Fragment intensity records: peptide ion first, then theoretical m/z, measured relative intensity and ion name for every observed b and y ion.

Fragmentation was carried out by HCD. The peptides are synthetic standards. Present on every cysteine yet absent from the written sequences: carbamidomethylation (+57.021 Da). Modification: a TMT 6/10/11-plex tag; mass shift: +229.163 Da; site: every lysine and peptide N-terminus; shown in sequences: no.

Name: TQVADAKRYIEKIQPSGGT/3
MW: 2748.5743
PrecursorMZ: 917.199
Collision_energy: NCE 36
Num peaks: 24
120.0655 5 y1
321.1405 5 y4
331.2179 36 b1
418.1932 55 y5
459.2765 36 b2
546.2518 9 y6
558.3448 23 b3
586.8556 5 b7^2
629.3820 14 b4
664.9062 14 b8^2
744.4089 100 b5
802.9799 5 b10^2
867.5012 27 b11^2
968.0750 14 y13^2
1003.5936 50 y14^2
1016.5938 18 y8
1046.1301 14 b12^2
1096.6256 9 y16^2
1102.6721 14 b13^2
1145.6364 9 y9
1146.1598 5 y17^2
1166.7014 14 b14^2
1210.1891 9 y18^2
1258.7205 9 y10

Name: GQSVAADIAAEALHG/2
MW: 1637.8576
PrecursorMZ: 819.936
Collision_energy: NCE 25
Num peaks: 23
213.0982 96 y2
287.1917 2 b1
326.1823 20 y3
397.2194 15 y4
415.2502 2 b2
526.2620 7 y5
597.2991 9 y6
601.3507 6 b4
668.3362 7 y7
672.3878 6 b5
743.4249 6 b6
781.4203 13 y8
782.4200 100 b14^2
858.4518 29 b7
967.4843 2 y10
971.5359 18 b8
1038.5215 4 y11
1042.5730 14 b9
1113.6101 9 b10
1224.6219 3 y13
1242.6527 19 b11
1313.6898 31 b12
1426.7739 67 b13

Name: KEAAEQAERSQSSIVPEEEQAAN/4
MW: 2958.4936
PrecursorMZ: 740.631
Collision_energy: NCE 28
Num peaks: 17
133.0608 7 y1
204.0979 6 y2
275.1350 3 y3
403.1936 1 y4
620.9987 7 b13^3
658.3665 2 b8^2
658.6934 26 b14^3
691.7162 100 b15^3
767.0813 9 b17^3
810.0955 12 b18^3
853.1097 9 b19^3
887.3741 5 y8
895.7959 3 b20^3
919.4750 2 b21^3
930.9944 4 b13^2
987.5364 11 b14^2
1037.0707 22 b15^2